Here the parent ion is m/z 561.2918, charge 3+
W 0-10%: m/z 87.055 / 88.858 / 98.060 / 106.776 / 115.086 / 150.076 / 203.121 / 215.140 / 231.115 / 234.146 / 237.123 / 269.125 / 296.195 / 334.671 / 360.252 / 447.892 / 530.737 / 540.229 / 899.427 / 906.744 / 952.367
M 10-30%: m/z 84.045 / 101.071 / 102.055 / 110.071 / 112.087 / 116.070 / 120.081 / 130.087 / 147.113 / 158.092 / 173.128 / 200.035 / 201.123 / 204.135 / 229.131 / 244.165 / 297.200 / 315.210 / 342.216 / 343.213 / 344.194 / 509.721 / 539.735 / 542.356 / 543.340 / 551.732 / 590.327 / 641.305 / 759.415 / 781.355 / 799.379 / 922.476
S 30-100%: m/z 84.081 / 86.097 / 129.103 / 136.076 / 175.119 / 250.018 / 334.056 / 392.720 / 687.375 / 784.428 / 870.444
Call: NRPSGEASVPPTSAVGR, probable
Modifications: none
Chemical formula: C69H116N24O25
Precursor mass error: -0.5 ppm
Matched intensity: 30%
Backbone bonds with an ion: 6 of 16
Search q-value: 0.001
Neutral mass: 1680.854 Da
Stretches of unproven order: N1-E6, A7-S8, T12-G16
Identified fragments: {"84.045": "imm E-18", "87.055": "a1", "102.055": "imm E", "112.087": "imm R-17", "158.092": "y1-17", "175.119": "y1", "344.194": "y7^2", "392.720": "y8^2", "590.327": "y6", "641.305": "b6", "687.375": "y7", "781.355": "b8-18", "784.428": "y8", "799.379": "b8"}

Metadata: Sample source (organism): Rattus norvegicus. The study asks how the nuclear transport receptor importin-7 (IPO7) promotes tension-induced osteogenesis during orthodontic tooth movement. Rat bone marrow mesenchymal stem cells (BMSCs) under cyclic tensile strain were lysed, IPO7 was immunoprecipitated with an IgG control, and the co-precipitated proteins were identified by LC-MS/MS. Sample details: material: bone marrow mesenchymal stem cells (lysate); pull-down: anti-IPO7 antibody; extract: immunoprecipitate. Peptides were produced with trypsin as the protease. The instrument used was Q Exactive. Fragment peaks have been charge-reduced to 1+ wherever their charge could be determined.